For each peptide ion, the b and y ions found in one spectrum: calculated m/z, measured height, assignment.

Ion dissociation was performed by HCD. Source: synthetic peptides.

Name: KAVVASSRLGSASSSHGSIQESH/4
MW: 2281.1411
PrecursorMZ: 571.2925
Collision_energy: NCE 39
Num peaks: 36
156.08 100 y1
200.14 8 b2
243.11 38 y2
299.21 9 b3
372.15 11 y3
398.28 4 b4
447.71 14 y8(2+)
469.31 2 b5
491.22 3 y9(2+)
500.21 5 y4
509.27 1 b16(3+)
528.28 2 b17(3+)
528.81 1 b11(2+)
534.74 1 y10(2+)
557.29 3 b18(3+)
564.33 1 b12(2+)
578.25 2 y11(2+)
605.29 4 y18(3+)
607.85 1 b13(2+)
613.29 6 y5
628.96 5 y19(3+)
651.36 2 b14(2+)
661.99 9 y20(3+)
694.88 2 b15(2+)
695.01 6 y21(3+)
700.33 7 y6
718.69 4 y22(3+)
757.35 27 y7
791.92 1 b17(2+)
835.43 2 b18(2+)
891.98 3 b19(2+)
894.41 4 y8
907.42 2 y18(2+)
942.94 10 y19(2+)
981.44 2 y9
992.48 6 y20(2+)

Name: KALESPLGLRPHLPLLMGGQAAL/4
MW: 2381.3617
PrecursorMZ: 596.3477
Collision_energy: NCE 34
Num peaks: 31
132.10 100 y1
200.14 6 b2
203.14 44 y2
274.18 3 y3
313.22 5 b3
433.92 2 b12(3+)
442.27 4 b4
455.27 3 b9(2+)
471.62 8 b13(3+)
503.97 13 b14(3+)
529.30 5 b5
533.32 6 b10(2+)
541.66 80 b15(3+)
579.36 70 b16(3+)
586.35 8 y17(3+)
623.04 16 b17(3+)
642.04 34 b18(3+)
650.38 23 b12(2+)
661.05 33 b19(3+)
703.74 37 b20(3+)
706.92 77 b13(2+)
727.42 18 b21(3+)
728.42 7 y21(3+)
737.42 3 y14(2+)
755.45 5 b14(2+)
811.99 40 b15(2+)
868.53 68 b16(2+)
934.05 19 b17(2+)
962.56 5 b18(2+)
991.07 29 b19(2+)
1055.10 6 b20(2+)

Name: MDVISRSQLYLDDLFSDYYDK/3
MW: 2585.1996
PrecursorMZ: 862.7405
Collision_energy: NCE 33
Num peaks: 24
147.11 36 y1
247.07 7 b2
262.14 38 y2
346.14 45 b3
425.20 47 y3
459.23 23 b4
459.23 23 b8(2+)
515.77 17 b9(2+)
588.27 61 y4
702.36 8 b6
703.29 26 y5
711.36 5 b12(2+)
790.33 77 y6
917.45 55 b8
937.39 95 y7
1030.54 100 b9
1050.48 33 y8
1121.04 13 y18(2+)
1170.57 8 y19(2+)
1193.60 58 b10
1280.53 54 y10
1393.62 27 y11
1536.74 22 b13
1556.68 7 y12

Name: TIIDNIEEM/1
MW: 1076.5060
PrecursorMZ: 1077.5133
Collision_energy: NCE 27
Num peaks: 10
215.14 38 b2
279.10 9 y2
328.22 17 b3
408.14 8 y3
443.25 25 b4
557.29 72 b5
670.38 100 b6
799.42 18 b7
863.38 6 y7
928.46 14 b8

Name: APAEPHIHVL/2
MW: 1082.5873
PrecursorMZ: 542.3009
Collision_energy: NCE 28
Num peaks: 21
132.10 7 y1
169.10 57 b2
231.17 12 y2
240.13 18 b3
309.69 1 y5(2+)
358.22 8 y6(2+)
368.23 20 y3
369.18 38 b4
422.74 2 y7(2+)
427.22 50 b8(2+)
458.26 6 y8(2+)
476.75 35 b9(2+)
481.31 7 y4
506.78 100 y9(2+)
603.29 5 b6
618.37 6 y5
715.42 74 y6
844.47 12 y7
853.43 15 b8
915.50 36 y8
1012.56 5 y9

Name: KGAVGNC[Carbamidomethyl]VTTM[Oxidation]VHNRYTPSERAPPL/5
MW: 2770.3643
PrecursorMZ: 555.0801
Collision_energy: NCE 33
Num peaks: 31
132.10 22 y1
186.12 5 b2
229.15 35 y2
257.16 14 b3
264.15 26 b6(2+)
326.21 21 y3
344.17 24 b7(2+)
356.23 70 b4
413.25 44 b5
433.74 21 y8(2+)
444.22 10 b9(2+)
484.26 4 y9(2+)
513.27 14 y13(3+)
527.29 51 b6
546.29 27 y14(3+)
553.35 9 y5
595.30 23 y15(3+)
617.80 8 b12(2+)
628.98 24 y16(3+)
643.85 14 y11(2+)
662.67 98 y17(3+)
687.32 54 b7
695.69 12 y18(3+)
700.87 44 y12(2+)
769.40 100 y13(2+)
786.39 7 b8
818.93 61 y14(2+)
866.47 59 y8
892.45 32 y15(2+)
967.52 7 y9
993.50 11 y17(2+)

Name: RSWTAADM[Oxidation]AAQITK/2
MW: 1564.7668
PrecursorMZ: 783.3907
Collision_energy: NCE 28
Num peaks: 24
147.11 35 y1
248.16 100 y2
361.24 41 y3
430.22 9 b3
468.21 33 b8(2+)
489.30 19 y4
503.72 54 b9(2+)
531.27 8 b4
539.24 51 b10(2+)
560.34 8 y5
602.30 14 b5
603.27 39 b11(2+)
659.81 21 b12(2+)
673.34 17 b6
710.34 29 b13(2+)
778.41 26 y7
788.37 65 b7
935.40 13 b8
1006.44 20 b9
1035.51 6 y10
1077.48 51 b10
1205.54 73 b11
1318.62 37 b12
1419.67 16 b13

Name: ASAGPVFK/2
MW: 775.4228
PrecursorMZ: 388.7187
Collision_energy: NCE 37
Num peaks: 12
147.11 28 y1
159.08 39 b2
230.11 1 b3
245.65 11 y4(2+)
274.17 2 y5(2+)
287.14 1 b4
294.18 100 y2
393.25 10 y3
490.30 22 y4
547.32 34 y5
618.36 18 y6
705.39 9 y7

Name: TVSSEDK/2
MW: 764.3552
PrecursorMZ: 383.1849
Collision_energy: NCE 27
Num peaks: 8
147.11 12 y1
201.12 18 b2
262.14 16 y2
332.66 1 y6(2+)
391.18 4 y3
478.21 7 y4
565.25 100 y5
664.31 6 y6

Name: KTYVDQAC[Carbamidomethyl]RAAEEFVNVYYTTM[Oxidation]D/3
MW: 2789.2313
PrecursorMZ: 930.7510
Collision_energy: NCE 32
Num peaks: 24
230.15 4 b2
281.08 100 y2
382.13 53 y3
393.21 3 b3
483.18 20 y4
492.28 4 b4
597.29 3 b10(2+)
607.31 7 b5
632.81 2 b11(2+)
646.24 9 y5
697.33 7 b12(2+)
735.37 2 b6
761.85 32 b13(2+)
806.40 2 b7
809.30 6 y6
835.39 43 b14(2+)
884.92 34 b15(2+)
941.94 67 b16(2+)
966.43 3 b8
991.48 43 b17(2+)
1073.01 14 b18(2+)
1154.54 2 b19(2+)
1264.61 2 b11
1393.65 2 b12